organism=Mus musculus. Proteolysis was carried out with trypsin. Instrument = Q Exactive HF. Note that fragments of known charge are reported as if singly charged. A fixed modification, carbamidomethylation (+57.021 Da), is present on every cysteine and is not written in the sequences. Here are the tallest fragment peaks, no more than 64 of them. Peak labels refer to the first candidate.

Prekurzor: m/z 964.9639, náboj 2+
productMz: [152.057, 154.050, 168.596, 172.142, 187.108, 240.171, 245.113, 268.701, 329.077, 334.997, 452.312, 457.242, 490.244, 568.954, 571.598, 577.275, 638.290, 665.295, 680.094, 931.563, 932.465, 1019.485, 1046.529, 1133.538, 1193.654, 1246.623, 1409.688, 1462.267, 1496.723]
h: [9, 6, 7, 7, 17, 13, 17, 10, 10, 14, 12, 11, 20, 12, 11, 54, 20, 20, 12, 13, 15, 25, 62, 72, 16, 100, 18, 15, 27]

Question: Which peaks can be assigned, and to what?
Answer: 490.244 y4 | 577.275 y5 +S | 932.465 y8 +NIQ | 1019.485 y9 +S | 1133.538 y10 +N | 1246.623 y11 +L | 1409.688 y12 +Y | 1496.723 y13 +S | 665.295 b6-H2O | 187.108 a2

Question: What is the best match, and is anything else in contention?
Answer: DVFASYLNSNIQSPSMR
Estimated confidence: near certain
Close rivals: none in contention

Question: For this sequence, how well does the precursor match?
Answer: Using the theoretical m/z of 964.9622, one obtains an error of +1.8 ppm.

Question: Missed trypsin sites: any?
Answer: No missed cleavages.

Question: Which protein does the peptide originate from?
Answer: Zinc finger CCHC domain-containing protein 8 (Zcchc8, Q9CYA6), residues 399 to 415.